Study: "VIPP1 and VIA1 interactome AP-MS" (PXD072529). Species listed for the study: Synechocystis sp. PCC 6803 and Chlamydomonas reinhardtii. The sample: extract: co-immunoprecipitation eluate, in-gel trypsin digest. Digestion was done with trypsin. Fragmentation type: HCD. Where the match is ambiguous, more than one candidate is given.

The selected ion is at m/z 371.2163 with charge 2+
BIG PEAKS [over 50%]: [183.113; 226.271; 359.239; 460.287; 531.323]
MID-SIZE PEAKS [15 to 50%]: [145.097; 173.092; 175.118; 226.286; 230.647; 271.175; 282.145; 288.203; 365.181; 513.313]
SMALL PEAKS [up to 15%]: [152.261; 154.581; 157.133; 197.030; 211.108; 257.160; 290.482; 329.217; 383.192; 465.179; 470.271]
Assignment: [Glu->pyro-Glu]-EVATAIR
Assignment confidence: 75%
Neutral mass: 740.418 Da
Fragment assignments: y1 (175.118), y2 (288.203), y3 (359.239), y4 (460.287), y4(2+) (230.647), y5 (531.323), b2 (211.108), b3 (282.145), b4 (383.192), y2-NH3 (271.175), y5-H2O (513.313), y5-H2O(2+) (257.160), b4-H2O (365.181), a2 (183.113), AT-CO internal (145.097), AT internal (173.092)